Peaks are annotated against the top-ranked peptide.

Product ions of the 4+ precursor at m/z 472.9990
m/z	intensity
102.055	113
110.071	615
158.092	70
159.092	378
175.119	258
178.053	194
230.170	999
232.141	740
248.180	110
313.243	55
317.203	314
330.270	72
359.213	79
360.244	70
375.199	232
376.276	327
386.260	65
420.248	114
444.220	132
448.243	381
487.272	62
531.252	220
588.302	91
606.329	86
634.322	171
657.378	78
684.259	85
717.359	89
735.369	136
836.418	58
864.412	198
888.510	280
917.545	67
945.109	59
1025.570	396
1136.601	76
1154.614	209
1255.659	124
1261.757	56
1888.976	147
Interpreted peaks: y(1)+ +R 175.119 | y(2)+ +G 232.141 | y(4)+ +PD 444.220 | y(5)+ +S 531.252 | y(6)+ +K(tmt) 888.510 | y(7)+ +H 1025.570 | y(8)+ +E 1154.614 | y(9)+ +T 1255.659 | b(1)+ +(tmt)-S 317.203 | b(2)+ +M 448.243 | b(3)+ +W 634.322 | b(4)+ +T 735.369 | b(5)+ +E 864.412 | y(1)-NH3+ 158.092 | y(8)-H2O+ 1136.601 | b(4)-H2O+ 717.359 | a(2)+ 420.248 | a(3)+ 606.329 | a(5)+ 836.418 | prec+ 1888.976 | int K(tmt)SPD 657.378 | imm E 102.055 | imm H 110.071 | imm W 159.092 | tag ion 230.170
Sequence: (tmt)-SMWTEHK(tmt)SPDGR (near certain)
Calculated mass: 1887.9667 Da
Precursor error: +0.1 ppm
Bonds covered: 10 of 11
Protein: Pre-mRNA-processing factor 40 homolog A (PRPF40A, O75400)
Taxon: Homo sapiens
Precursor neutral mass: 1887.967 Da

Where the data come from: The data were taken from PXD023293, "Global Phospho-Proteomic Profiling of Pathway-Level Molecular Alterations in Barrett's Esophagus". The analysed material came from Homo sapiens. The digesting enzyme was trypsin. Note that the instrument was Q Exactive HF-X. Fragment m/z values are singly charged equivalents where a charge could be assigned, and as recorded otherwise.